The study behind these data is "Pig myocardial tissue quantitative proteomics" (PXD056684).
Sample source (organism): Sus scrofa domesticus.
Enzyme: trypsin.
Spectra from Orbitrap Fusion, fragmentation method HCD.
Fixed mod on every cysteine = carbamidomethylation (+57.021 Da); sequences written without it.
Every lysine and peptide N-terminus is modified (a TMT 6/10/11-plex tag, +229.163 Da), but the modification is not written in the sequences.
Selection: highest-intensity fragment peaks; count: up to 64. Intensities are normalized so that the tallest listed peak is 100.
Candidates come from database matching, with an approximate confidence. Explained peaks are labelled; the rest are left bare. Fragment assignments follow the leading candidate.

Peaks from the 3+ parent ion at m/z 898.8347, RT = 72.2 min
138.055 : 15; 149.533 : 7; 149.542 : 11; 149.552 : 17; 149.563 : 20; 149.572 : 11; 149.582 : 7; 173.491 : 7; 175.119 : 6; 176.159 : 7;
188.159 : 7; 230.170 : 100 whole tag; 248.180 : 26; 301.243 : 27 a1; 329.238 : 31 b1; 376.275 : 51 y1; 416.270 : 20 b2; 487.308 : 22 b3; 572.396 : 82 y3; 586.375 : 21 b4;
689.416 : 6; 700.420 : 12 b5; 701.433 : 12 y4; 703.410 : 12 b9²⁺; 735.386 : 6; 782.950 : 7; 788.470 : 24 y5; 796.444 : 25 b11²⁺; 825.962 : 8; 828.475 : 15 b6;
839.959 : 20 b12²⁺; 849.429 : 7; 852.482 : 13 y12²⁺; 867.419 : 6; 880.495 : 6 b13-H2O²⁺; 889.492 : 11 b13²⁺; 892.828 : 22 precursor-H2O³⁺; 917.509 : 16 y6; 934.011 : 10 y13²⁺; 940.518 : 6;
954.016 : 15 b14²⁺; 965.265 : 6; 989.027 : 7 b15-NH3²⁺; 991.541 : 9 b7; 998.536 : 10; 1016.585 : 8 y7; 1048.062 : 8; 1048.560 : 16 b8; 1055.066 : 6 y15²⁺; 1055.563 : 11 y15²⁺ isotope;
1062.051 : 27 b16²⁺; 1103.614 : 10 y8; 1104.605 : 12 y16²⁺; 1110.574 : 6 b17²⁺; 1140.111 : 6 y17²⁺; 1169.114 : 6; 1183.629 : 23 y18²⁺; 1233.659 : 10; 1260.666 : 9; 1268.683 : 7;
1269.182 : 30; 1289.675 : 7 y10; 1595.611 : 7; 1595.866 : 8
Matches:
- VSAVNQYGKGESVESEPVK [almost certain, 99%]
Chemical formula: C110[13C]12H199N26[15N]3O38 | Calculated mass: 2693.4844 Da | Precursor error: -0.8 ppm | Explained intensity: 71% | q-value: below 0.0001 | Precursor neutral mass: 2693.482 Da